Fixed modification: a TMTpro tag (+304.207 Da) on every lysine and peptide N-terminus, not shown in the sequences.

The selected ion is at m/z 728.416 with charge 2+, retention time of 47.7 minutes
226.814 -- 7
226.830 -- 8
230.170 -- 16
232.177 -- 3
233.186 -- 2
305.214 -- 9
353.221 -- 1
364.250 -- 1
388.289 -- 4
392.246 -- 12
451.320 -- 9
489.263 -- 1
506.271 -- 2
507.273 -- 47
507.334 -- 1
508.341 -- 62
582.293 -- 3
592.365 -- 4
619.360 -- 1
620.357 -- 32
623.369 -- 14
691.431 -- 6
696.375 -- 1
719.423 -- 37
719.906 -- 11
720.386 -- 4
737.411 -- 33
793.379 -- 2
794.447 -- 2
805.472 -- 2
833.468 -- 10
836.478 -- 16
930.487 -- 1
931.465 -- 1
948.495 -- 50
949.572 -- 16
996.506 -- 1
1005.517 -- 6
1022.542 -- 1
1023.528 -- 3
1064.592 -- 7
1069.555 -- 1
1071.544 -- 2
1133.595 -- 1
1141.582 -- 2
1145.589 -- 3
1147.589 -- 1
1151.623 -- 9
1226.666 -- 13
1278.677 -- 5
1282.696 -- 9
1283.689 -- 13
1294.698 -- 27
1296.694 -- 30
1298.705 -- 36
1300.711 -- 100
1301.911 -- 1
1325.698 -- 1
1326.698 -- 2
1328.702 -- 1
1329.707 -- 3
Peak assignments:
y1+: 451.320
y2+: 508.341
y3+: 623.369
y4+: 737.411
y5+: 836.478
y6+: 949.572
y7+: 1064.592
b1+: 392.246
b2+: 507.273
b3+: 620.357
b4+: 719.423
b5+: 833.468
b6+: 948.495
b7+: 1005.517
y4-NH3+: 720.386
b2-H2O+: 489.263
b6-H2O+: 930.487
b6-NH3+: 931.465
a1+: 364.250
a3+: 592.365
a4+: 691.431
a5+: 805.472
precursor-NH3++: 719.906
whole tag: 305.214
Candidate peptides:
1) SDLVNDGK | very strong, 99%
Modifications: only the fixed ones | Elemental formula: C50[13C]14H108N12[15N]4O21 | Theoretical neutral mass: 1454.8226 Da | Explained intensity: 55% | Residues the ladder does not order: none

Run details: Enzyme used for proteolysis: trypsin. The mass spectrometer was Orbitrap Fusion Lumos.